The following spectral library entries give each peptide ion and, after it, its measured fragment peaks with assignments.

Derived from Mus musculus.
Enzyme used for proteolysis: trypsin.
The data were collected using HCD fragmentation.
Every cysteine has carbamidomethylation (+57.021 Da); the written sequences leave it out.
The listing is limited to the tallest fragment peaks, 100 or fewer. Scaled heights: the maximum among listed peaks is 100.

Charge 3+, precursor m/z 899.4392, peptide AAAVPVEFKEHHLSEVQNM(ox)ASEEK
```text
  1517.698 → 1 = y13+
  1432.736 → 1
  1380.619 → 2 = y12+
  1268.548 → 3 = y11+ isotope
  1267.547 → 3 = y11+
  1232.636 → 4
  1204.564 → 2
  1203.537 → 1 = y11-CH4SO+
  1192.568 → 24 = y20++
  1184.048 → 4 = y20-NH3++
  1183.551 → 2 = y20-H2O++
  1179.610 → 1 = b11+
  1160.566 → 13 = y20-CH4SO++
  1144.538 → 2
  1128.521 → 1
  1120.502 → 1
  1120.017 → 2
  1118.562 → 2
  1117.579 → 2
  1115.530 → 1
  1095.003 → 2
  1094.487 → 2 = y18++
  1051.459 → 2 = y9+
  1030.477 → 2
  1004.493 → 2
  952.398 → 3 = y8+
  890.920 → 3
  889.939 → 2
  882.363 → 13
  881.378 → 24
  869.375 → 61
  867.433 → 3
  863.373 → 6
  857.366 → 4
  856.384 → 4
  855.409 → 3
  854.403 → 2
  853.234 → 1
  837.405 → 1
  828.392 → 3 = y21+++
  824.359 → 2 = y7+
  819.394 → 1
  795.708 → 9
  795.373 → 4
  791.345 → 1
  790.038 → 2
  788.853 → 1
  786.337 → 11
  774.042 → 3
  771.349 → 1
  760.336 → 2
  759.354 → 1 = y13++
  725.282 → 5
  707.277 → 1
  697.280 → 2
  596.233 → 9
  578.228 → 1
  577.030 → 1
  567.232 → 1
  566.252 → 1
  563.264 → 2 = y5+
  559.295 → 1
  549.225 → 8
  492.233 → 2 = y4+
  481.210 → 2
  453.211 → 2
  419.188 → 3
  410.237 → 1 = b5+
  402.162 → 5
  401.177 → 2
  392.147 → 1
  384.146 → 1
  334.139 → 11
  326.168 → 2
  313.185 → 5 = b4+
  304.161 → 100
  287.135 → 2
  285.191 → 9 = a4+
  276.155 → 1 = y2+
  269.124 → 1
  268.166 → 1
  217.524 → 2
  217.499 → 4
  214.141 → 2
  214.118 → 28 = b3+
  206.037 → 1
  204.086 → 2
  197.128 → 1
```
ID confidence: confident, 99%